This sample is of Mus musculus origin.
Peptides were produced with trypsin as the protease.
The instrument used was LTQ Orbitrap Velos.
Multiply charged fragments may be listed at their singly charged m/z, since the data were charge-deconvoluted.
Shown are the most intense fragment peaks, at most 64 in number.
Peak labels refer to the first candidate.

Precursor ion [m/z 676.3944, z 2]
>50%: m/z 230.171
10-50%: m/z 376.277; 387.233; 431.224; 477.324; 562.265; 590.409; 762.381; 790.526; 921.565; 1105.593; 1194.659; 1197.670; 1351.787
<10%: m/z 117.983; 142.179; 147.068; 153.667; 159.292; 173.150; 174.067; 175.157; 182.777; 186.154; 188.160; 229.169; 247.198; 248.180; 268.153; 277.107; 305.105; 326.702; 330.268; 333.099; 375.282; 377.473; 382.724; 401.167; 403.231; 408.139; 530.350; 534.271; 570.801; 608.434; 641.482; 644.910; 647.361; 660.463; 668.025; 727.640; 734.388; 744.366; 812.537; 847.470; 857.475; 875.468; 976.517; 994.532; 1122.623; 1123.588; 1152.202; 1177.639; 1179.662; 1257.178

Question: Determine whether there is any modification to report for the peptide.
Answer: Yes, report a TMT 6/10/11-plex tag on K9.

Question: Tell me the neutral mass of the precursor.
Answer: Neutral mass: 1350.774 Da; formula: (m/z − 1.00728) × 2.

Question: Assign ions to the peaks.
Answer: whole tag at 230.171, y_1+ at 376.277, y_2+ at 477.324, b_4+ at 534.271, y_3+ at 590.409, b_5+ at 647.361, a_6+ at 734.388, b_6-H2O+ at 744.366, b_6+ at 762.381, a_7+ at 847.470, b_7+ at 875.468, b_8+ at 976.517, p+ at 1351.787

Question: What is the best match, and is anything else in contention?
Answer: WFLSLDLTK[TMT6plex] [95%]

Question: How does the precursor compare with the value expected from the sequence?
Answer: Calculated m/z 676.3948 implies an error of -0.6 ppm.

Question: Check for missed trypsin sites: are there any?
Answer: No.

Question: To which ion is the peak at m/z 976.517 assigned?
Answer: m/z: 976.517 | Ion: b_8+ | Description: the first 8 residues (WFLSLDLT), charge 1+

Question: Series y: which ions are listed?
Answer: y1, y2 and y3.